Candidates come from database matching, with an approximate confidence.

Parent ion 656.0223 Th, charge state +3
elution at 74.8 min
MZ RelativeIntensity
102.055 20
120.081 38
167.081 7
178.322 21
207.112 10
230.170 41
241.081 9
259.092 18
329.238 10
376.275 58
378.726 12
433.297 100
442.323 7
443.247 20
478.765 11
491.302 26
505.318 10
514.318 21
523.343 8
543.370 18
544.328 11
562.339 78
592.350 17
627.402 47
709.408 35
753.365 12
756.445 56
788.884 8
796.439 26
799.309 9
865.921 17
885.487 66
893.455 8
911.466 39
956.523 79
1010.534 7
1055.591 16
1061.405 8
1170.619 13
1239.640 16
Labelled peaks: 102.06 = Imm-E; 120.08 = Imm-F; 230.17 = whole tag; 241.08 = internal EQ(deam)-H2O; 259.09 = internal EQ(deam); 329.24 = b1; 376.28 = y1; 433.30 = y2; 514.32 = b3; 544.33 = y3-H2O; 562.34 = y3; 627.40 = b4; 709.41 = y4; 756.45 = b5; 796.44 = y5; 885.49 = b6; 893.46 = y6-H2O; 911.47 = y6; 956.52 = b7; 1010.53 = y7; 1055.59 = b8; 1170.62 = b9; 1239.64 = b10-H2O
Peptide: (tmt)-VQGLEQ(deam)AVDSFEGK(tmt) (confident, 99%)
Calculated monoisotopic mass: 1965.0461 Da
Error: -0.5 ppm
Explained intensity: 79%
Bond coverage: 12 of 13
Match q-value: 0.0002
Organism: Mus musculus
Observed mass: 1965.045 Da

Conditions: The analysed material came from Mus musculus. Experimental condition: strain: C57BL/6J; material: quadriceps muscle; extract: TiO2 phosphopeptide enrichment (acetyl-lysine flow-through); sex: female; mixed groups: young, aged, aged + Corylin, pooled reference. The protease here was trypsin. The measurements were made on Orbitrap Fusion Lumos.